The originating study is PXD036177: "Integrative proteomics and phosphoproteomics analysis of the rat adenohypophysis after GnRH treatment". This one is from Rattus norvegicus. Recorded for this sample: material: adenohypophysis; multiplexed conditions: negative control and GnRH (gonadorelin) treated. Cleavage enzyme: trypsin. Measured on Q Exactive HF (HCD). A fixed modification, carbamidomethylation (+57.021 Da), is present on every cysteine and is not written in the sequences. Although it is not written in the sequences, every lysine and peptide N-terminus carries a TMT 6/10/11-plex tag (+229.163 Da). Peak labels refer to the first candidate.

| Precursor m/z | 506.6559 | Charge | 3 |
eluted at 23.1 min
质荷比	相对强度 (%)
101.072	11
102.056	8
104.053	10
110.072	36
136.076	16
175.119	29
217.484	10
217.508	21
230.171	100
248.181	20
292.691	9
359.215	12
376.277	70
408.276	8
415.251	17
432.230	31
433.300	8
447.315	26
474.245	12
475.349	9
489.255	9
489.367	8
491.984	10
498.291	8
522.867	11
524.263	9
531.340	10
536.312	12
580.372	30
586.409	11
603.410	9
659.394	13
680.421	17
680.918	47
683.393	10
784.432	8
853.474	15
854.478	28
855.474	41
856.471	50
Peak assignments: [(376.277, "y1+ +K"), (489.367, "y2+ +L"), (586.409, "y3+ +P"), (522.867, "y5++ +KT"), (580.372, "y6++ +D"), (359.215, "b1+ +E"), (474.245, "b2+ +D"), (102.056, "Imm-E"), (230.171, "tag ion")]
Interpretation: EDKTPLK
Reliability: 0.95
Mods: only the fixed ones
Monoisotopic mass: 1516.9433 Da
Error: +1.7 ppm
Cleavages seen: 5 of 6
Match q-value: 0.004
Observed mass: 1516.946 Da